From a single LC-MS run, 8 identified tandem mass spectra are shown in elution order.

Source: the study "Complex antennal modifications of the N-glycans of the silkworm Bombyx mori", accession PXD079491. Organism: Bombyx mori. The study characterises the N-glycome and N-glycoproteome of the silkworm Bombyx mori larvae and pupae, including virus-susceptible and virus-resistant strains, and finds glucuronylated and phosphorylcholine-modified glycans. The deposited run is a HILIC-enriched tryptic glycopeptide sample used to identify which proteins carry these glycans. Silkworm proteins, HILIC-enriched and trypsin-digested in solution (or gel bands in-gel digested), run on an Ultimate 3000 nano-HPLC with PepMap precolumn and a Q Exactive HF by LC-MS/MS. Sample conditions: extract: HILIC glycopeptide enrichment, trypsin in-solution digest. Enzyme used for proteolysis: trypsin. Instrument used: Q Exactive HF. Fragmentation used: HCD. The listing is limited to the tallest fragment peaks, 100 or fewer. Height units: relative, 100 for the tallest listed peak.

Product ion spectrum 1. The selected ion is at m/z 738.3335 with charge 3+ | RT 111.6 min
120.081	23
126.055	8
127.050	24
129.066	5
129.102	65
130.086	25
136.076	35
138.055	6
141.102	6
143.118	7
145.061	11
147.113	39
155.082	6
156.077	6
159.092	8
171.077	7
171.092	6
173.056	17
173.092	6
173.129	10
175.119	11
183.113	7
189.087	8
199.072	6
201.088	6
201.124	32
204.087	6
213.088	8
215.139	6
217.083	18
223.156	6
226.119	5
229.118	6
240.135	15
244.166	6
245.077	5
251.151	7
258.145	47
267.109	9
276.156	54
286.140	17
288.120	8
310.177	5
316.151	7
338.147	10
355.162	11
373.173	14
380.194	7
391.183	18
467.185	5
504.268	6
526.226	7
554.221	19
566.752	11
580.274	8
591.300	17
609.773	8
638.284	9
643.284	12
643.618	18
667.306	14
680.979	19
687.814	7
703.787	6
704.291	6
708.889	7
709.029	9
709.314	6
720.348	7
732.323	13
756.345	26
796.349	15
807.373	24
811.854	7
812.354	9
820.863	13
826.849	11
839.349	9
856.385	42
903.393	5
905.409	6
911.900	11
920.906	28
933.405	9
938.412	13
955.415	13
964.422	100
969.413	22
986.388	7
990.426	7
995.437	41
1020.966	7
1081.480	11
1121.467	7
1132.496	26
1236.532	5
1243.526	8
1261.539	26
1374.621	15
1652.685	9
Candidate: GDISEAEHIEHGMSESLDEK [0.99]
Theoretical neutral mass: 2211.9590 Da
Order taken from the database: G1-D2
Matched peaks:
129.102	y1-18
130.086	y1-17
145.061	a2
147.113	y1
173.056	b2
173.092	int. EA-28
173.129	int. IS-28
183.113	int. IS-18
189.087	int. SE-28
199.072	int. SE-18
201.088	int. EA
201.124	int. IS
217.083	int. SE
223.156	int. HI-28
229.118	int. DI
245.077	int. DE
251.151	int. HI
258.145	a3
267.109	int. EH
276.156	y2
286.140	b3
288.120	int. SEA
316.151	int. DIS
338.147	int. AEH
355.162	b4-18
373.173	b4
380.194	int. EHI
391.183	y3
504.268	y4
566.752	y10^2
591.300	y5
609.773	b11^2
638.284	b12^2
643.284	y17^3
643.618	y17^3+i
680.979	y18^3
687.814	y12^2
720.348	y6
732.323	p-18^3
756.345	y13^2
807.373	y7
812.354	y14-17^2
820.863	y14^2
839.349	b8
856.385	y15^2
911.900	b17^2
920.906	y16^2
938.412	y8
955.415	y17-18^2
964.422	y17^2
969.413	b18^2
995.437	y9
1020.966	y18^2
1081.480	b10
1132.496	y10
1243.526	y11-18
1261.539	y11
1374.621	y12

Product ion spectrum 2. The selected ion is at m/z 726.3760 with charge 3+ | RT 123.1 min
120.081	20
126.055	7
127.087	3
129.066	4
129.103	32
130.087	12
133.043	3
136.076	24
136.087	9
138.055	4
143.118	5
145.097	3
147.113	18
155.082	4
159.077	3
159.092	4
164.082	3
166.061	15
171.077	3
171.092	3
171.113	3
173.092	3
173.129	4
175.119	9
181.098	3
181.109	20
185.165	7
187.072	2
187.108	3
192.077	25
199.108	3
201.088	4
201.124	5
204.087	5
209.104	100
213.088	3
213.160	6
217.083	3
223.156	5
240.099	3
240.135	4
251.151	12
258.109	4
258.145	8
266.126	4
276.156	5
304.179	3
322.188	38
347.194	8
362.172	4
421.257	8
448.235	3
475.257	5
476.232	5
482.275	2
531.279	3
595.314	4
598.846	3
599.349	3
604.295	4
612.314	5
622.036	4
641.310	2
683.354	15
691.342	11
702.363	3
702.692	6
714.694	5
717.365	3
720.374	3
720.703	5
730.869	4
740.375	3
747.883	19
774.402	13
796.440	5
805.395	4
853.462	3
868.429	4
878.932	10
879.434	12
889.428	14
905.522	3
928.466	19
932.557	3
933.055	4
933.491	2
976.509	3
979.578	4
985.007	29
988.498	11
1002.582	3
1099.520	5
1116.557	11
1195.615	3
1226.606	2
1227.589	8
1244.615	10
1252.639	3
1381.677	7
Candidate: AHLVFDIHQQVDGLQEAEK [0.99]
Theoretical neutral mass: 2176.0913 Da
Order taken from the database: none
Matched peaks:
120.081	F immonium
129.103	y1-18
130.087	y1-17
143.118	int. GL-28
147.113	y1
171.113	int. GL
173.092	int. EA-28
181.109	a2
185.165	int. LV-28
201.088	int. EA
209.104	b2
213.160	int. LV
223.156	int. HL-28
240.099	int. QE-18
251.151	int. HL
258.109	int. QE
258.145	y2-18
266.126	int. HQ
276.156	y2
304.179	b3-18
322.188	b3
347.194	y3
362.172	int. VFD
421.257	b4
475.257	int. LVFD
476.232	y4
531.279	b9^2
595.314	b10^2
604.295	y5
683.354	b6
691.342	y12^2
702.363	b12^2
702.692	y18^3
720.374	p-18^3
720.703	p-17^3
730.869	b13^2
747.883	y13^2
774.402	y7
796.440	b7
805.395	y14^2
878.932	y15^2
879.434	y15^2+i
889.428	y8
928.466	y16^2
933.491	b8
985.007	y17^2
988.498	y9
1099.520	y10-17
1116.557	y10
1226.606	y11-18
1227.589	y11-17
1244.615	y11
1381.677	y12

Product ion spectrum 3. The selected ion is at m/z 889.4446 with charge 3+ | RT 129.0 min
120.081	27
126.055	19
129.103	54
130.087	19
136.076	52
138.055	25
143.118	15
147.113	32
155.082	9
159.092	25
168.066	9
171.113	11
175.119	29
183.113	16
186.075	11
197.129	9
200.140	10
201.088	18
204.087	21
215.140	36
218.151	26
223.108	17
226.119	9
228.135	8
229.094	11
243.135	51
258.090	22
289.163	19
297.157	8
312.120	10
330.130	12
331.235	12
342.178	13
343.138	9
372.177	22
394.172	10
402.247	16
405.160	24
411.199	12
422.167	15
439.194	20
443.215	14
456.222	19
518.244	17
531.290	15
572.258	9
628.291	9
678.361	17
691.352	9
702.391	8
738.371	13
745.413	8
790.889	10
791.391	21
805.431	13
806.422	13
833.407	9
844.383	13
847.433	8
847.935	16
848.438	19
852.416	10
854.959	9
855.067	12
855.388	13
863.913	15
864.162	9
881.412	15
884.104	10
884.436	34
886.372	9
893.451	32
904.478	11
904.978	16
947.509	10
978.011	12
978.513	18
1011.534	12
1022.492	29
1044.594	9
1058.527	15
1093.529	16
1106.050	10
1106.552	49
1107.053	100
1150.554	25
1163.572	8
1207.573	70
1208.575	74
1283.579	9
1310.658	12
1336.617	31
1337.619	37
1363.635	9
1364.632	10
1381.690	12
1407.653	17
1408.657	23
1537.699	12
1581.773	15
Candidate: IGGNNPC[+57.0215]FIIAEAGQNHQGDIEIAK [0.90]
Theoretical neutral mass: 2665.2918 Da
Order taken from the database: I1-G2, P6-I9, A11-Q18, G19-E22
Matched peaks:
120.081	F immonium
129.103	y1-18
130.087	y1-17
143.118	a2
147.113	y1
171.113	b2
200.140	a3
218.151	y2
228.135	b3
331.235	y3
342.178	b4
439.194	b5-17
456.222	b5
745.413	y7
790.889	y15^2
847.433	y16^2
847.935	y16^2+i
848.438	y16^2+2i
1106.050	y20^2
1106.552	y10-18
Probable second peptide in the scan: LEEAEGGAESQFEINR (2+, m/z 889.92): y1 175.119, b2 243.135, y2 289.163, b3 372.177, y3 402.247, b4 443.215, y4 531.290, b5 572.258, y5 678.361, y6 806.422, y7 893.451, y8 1022.492, y9 1093.529, y10 1150.554, y11 1207.573, y12 1336.617, y13 1407.653

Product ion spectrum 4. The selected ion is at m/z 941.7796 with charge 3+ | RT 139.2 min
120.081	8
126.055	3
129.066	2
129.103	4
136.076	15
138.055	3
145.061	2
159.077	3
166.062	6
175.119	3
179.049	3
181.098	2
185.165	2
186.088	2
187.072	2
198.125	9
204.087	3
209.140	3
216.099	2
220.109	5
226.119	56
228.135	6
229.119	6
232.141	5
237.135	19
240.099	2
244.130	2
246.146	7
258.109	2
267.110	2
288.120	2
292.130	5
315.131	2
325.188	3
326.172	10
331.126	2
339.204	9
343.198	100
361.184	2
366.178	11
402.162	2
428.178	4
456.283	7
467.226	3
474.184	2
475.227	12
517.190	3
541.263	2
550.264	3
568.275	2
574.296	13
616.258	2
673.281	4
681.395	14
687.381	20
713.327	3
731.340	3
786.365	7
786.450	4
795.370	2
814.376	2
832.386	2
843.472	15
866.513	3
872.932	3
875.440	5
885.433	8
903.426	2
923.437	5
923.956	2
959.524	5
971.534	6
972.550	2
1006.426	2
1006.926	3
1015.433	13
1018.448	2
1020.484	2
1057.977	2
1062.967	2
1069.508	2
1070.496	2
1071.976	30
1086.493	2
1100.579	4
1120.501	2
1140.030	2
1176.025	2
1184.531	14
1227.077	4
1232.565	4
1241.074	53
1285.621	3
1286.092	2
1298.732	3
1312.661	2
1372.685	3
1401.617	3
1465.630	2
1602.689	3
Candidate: VHETTYTADENGFHPSGADIPQLPQV [0.99]
Theoretical neutral mass: 2822.3148 Da
Order taken from the database: V1-H2, E10-F13, P15-D19, Q25-V26
Matched peaks:
120.081	F immonium
129.066	int. GA
136.076	Y immonium
145.061	int. SG
159.077	int. AD-28
187.072	int. AD
198.125	int. PQ-28
209.140	a2
216.099	int. SGA
226.119	int. PQ
228.135	y2-18
229.119	y2-17
237.135	b2
246.146	y2
267.110	int. HE
288.120	int. TAD
325.188	y3-18
326.172	y3-17
331.126	int. SGAD
339.204	int. IPQ
343.198	y3
366.178	b3
428.178	int. PSGAD
456.283	y4
467.226	b4
541.263	int. PSGADI
550.264	b5-18
568.275	b5
681.395	y6
713.327	b6-18
731.340	b6
814.376	b7-18
832.386	b7
903.426	b8
1006.426	b19-18^2
1006.926	b19-17^2
1015.433	b19^2
1018.448	b9
1062.967	b20-18^2
1071.976	b20^2
1120.501	b21^2
1176.025	b22-17^2
1184.531	b22^2
1232.565	b23-17^2
1241.074	b23^2
1465.630	b13
1602.689	b14

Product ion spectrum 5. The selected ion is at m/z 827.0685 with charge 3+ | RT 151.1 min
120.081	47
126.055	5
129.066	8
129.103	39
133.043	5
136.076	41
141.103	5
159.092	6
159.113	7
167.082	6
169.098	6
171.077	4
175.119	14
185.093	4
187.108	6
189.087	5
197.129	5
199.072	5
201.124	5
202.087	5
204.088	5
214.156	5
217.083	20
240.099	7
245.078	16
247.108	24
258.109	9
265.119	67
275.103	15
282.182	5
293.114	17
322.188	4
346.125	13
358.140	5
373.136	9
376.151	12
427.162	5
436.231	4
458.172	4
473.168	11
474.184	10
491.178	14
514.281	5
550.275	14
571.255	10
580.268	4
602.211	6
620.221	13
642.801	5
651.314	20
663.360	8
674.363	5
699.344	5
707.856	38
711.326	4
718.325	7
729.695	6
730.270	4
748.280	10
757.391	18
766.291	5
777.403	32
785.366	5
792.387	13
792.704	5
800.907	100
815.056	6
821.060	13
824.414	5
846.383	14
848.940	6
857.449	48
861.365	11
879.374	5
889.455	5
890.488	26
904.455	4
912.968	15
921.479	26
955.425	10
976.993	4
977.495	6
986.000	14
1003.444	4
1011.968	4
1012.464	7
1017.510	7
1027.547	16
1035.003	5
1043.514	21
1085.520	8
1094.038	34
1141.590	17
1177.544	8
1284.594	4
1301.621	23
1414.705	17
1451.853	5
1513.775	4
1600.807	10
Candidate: EYTDEQISVLC[+57.0215]NHLNINNFR [0.99]
Theoretical neutral mass: 2478.1598 Da
Order taken from the database: E1-Y2
Matched peaks:
120.081	F immonium
133.043	C(cam) immonium
136.076	Y immonium
159.113	int. SV-28
169.098	int. SV-18
175.119	y1
187.108	int. SV
189.087	int. TD-28
199.072	int. TD-18
201.124	int. IS
217.083	int. TD
240.099	int. EQ-18
245.078	int. DE
258.109	int. EQ
265.119	a2
275.103	b2-18
293.114	b2
322.188	y2
346.125	int. TDE
373.136	int. DEQ
376.151	b3-18
436.231	y3
474.184	int. TDEQ
491.178	b4-18
514.281	y8^2
550.275	y4
620.221	b5-18
642.801	y10-17^2
651.314	y10^2
663.360	y5
699.344	y11-17^2
707.856	y11^2
729.695	y18^3
748.280	b6-18
757.391	y12^2
766.291	b6
777.403	y6
792.387	y13-17^2
800.907	y13^2
821.060	p-18^3
848.940	y14-17^2
857.449	y14^2
861.365	b7-18
879.374	b7
890.488	y7
912.968	y15-17^2
921.479	y15^2
976.993	y16-18^2
977.495	y16-17^2
986.000	y16^2
1027.547	y8
1035.003	y17-17^2
1043.514	y17^2
1085.520	y18-17^2
1094.038	y18^2
1141.590	y9
1284.594	y10-17
1301.621	y10
1414.705	y11
1513.775	y12
1600.807	y13

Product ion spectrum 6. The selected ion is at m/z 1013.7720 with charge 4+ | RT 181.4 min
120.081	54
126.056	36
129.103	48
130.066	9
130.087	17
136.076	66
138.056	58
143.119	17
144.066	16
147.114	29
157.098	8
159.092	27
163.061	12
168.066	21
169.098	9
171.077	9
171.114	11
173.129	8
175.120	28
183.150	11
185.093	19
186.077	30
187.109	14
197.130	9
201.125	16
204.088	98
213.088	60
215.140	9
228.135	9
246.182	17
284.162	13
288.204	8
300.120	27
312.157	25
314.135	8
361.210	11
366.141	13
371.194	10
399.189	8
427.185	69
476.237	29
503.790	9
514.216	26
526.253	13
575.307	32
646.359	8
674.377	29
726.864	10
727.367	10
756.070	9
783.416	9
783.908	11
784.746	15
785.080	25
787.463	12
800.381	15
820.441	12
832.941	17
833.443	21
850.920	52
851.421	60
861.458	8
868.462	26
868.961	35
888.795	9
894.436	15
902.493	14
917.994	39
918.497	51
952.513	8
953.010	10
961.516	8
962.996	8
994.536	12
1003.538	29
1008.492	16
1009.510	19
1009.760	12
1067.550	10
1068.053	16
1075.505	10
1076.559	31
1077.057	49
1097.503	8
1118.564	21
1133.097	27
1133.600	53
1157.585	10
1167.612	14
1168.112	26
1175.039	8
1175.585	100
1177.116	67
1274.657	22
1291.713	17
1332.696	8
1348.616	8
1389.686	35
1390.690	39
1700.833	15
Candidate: LPDTSTANPFITGHLVAVSTEISPDVDVGDTDIVVDDVK [0.99]
Theoretical neutral mass: 4051.0161 Da
Order taken from the database: L1-N8, P9-I11, T12-H14, L15-V16, T20-E21, P24-V26
Matched peaks:
120.081	F immonium
129.103	y1-18
130.087	y1-17
147.114	y1
183.150	a2
246.182	y2
300.120	int. SPD
312.157	int. PDV
314.135	int. PDT
361.210	y3
371.194	int. VDVG
399.189	int. SPDV
427.185	int. PDVD
476.237	y4
526.253	int. PDVDV
575.307	y5
674.377	y6
726.864	b14^2
727.367	b14^2+i
787.463	y7
800.381	b8
832.941	b16^2
833.443	b16^2+i
850.920	y16^2
851.421	y16^2+i
868.462	b17^2
868.961	b17^2+i
894.436	y17^2
902.493	y8
917.994	b18^2
918.497	b18^2+i
952.513	b19-18^2
953.010	b19-18^2+i
961.516	b19^2
1003.538	y9
1009.510	p-17^4
1009.760	p-17^4+i
1067.550	b21-18^2
1068.053	b21-18^2+i
1076.559	b21^2
1077.057	b21^2+i
1118.564	y10
1133.097	b22^2
1133.600	b22^2+i
1157.585	b11
1167.612	b23-18^2
1168.112	b23-17^2
1175.585	y11
1274.657	y12
1389.686	y13
1390.690	y13+i
1700.833	y16

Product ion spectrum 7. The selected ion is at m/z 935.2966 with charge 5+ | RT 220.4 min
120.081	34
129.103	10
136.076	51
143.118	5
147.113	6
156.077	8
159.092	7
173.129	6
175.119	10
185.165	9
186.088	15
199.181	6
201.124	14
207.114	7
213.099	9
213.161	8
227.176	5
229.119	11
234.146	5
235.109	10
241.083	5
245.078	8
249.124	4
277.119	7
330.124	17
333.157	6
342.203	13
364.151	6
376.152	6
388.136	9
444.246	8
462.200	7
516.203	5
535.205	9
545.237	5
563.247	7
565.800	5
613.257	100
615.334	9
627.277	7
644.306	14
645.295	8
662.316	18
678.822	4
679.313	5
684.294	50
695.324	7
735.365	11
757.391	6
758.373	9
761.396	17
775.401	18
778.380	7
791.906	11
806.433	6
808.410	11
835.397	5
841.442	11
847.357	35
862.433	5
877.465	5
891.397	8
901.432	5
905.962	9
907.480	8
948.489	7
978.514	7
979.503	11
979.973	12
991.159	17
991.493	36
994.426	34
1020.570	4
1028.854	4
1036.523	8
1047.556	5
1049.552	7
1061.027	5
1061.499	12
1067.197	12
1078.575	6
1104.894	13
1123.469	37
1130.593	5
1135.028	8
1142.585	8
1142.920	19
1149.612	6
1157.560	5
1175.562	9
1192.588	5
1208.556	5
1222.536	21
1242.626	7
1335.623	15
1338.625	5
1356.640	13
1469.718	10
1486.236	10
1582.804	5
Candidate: YAEPFAVGLVTVLIDIPYDIVAVKFVHWTWHDTDPNIFDR [0.90]
Theoretical neutral mass: 4671.3842 Da
Order taken from the database: Y1-A2, P4-A6, T11-V12, P17-V21, A22-D34, P35-D39
Matched peaks:
120.081	F immonium
136.076	Y immonium
159.092	W immonium
175.119	y1
207.114	a2
235.109	b2
342.203	int. LID
364.151	b3
376.152	int. PYD
679.313	b6
761.396	y6
778.380	b7
835.397	b8
948.489	b9
991.159	y24^3
991.493	y24^3+i
1028.854	y25^3
1047.556	b10
1067.197	y26^3
1104.894	y27^3
1130.593	b11-18
1142.585	y28^3
1142.920	y28^3+i
1192.588	y19^2
1486.236	y24^2

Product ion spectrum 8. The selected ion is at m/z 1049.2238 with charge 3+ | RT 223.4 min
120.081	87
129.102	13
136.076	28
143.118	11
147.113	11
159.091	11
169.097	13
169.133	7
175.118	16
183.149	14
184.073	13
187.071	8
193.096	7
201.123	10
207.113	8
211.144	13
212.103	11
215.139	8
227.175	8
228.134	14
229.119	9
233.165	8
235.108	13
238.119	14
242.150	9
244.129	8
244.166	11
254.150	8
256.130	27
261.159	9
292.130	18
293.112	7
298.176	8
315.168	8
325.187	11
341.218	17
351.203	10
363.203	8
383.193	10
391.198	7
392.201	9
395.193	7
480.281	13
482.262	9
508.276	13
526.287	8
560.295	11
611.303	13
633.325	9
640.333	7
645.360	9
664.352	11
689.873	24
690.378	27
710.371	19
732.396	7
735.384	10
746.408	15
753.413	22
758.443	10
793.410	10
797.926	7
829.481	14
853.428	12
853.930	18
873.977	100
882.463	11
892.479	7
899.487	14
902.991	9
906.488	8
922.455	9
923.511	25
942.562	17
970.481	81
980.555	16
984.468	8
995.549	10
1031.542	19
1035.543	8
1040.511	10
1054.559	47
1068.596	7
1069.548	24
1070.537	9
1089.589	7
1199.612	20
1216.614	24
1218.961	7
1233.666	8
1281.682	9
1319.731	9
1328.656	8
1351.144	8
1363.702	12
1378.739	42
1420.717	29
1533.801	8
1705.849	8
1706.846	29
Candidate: SPTFVILALSGFFTMLGFFVPYMYIQR [0.99]
Theoretical neutral mass: 3144.6221 Da
Order taken from the database: S1-I6, S10-M15, P21-Y22, M23-Q26
Matched peaks:
120.081	F immonium
136.076	Y immonium
175.118	y1
292.130	int. SGF
645.360	b6
710.371	y5
758.443	b7
829.481	b8
942.562	b9
970.481	y7
1068.596	b11-18
1069.548	y8
1216.614	y9
1363.702	y10
1420.717	y11
1533.801	y12